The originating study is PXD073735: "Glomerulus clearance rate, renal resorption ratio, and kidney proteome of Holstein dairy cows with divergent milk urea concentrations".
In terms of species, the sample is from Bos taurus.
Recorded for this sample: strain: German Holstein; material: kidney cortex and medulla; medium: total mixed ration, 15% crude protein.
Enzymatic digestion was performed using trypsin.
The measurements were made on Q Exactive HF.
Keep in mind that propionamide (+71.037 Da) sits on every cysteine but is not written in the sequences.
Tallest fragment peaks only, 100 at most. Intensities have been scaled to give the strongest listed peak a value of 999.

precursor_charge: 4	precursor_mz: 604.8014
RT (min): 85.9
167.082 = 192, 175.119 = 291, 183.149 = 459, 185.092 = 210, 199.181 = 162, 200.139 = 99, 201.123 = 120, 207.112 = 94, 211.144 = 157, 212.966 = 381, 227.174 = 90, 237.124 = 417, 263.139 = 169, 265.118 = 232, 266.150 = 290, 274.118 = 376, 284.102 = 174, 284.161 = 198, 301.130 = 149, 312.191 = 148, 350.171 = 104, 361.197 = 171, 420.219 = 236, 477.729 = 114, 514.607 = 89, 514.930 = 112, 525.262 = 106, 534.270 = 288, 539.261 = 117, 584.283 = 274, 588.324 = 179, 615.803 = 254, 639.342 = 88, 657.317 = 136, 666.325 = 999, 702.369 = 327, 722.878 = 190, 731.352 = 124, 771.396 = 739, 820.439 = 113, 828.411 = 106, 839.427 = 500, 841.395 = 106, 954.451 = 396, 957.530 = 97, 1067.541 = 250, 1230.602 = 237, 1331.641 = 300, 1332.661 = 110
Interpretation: GSFPSVWNPITYLDHNNLWR
Assignment confidence: 99%
Calculated mass: 2415.1760 Da; Share of listed intensity explained: 80%; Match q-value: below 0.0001; Protein match: Amine oxidase [flavin-containing] B (MAOB, P56560); Protein positions: 101-120; Measured neutral mass: 2415.176 Da; Order not shown by the fragments: G1-W7, N17-L18
Peak labels: 167.082 internal PS-H2O; 175.119 y1; 183.149 internal PI-CO; 185.092 internal PS; 211.144 internal PI; 237.124 internal TY-CO; 265.118 internal TY; 266.150 internal PSV-H2O; 274.118 b3-H2O; 284.161 internal PSV; 301.130 internal WN; 312.191 internal PIT; 361.197 y2; 420.219 y6^2+; 477.729 y7^2+; 514.607 y12^3+; 525.262 y8-H2O^2+; 534.270 y8^2+; 584.283 internal PSVWN; 588.324 y4; 615.803 y9^2+; 657.317 y10-H2O^2+; 666.325 y10^2+; 702.369 y5; 722.878 y11^2+; 771.396 y12^2+; 828.411 y13^2+; 839.427 y6; 954.451 y7; 1067.541 y8; 1230.602 y9; 1331.641 y10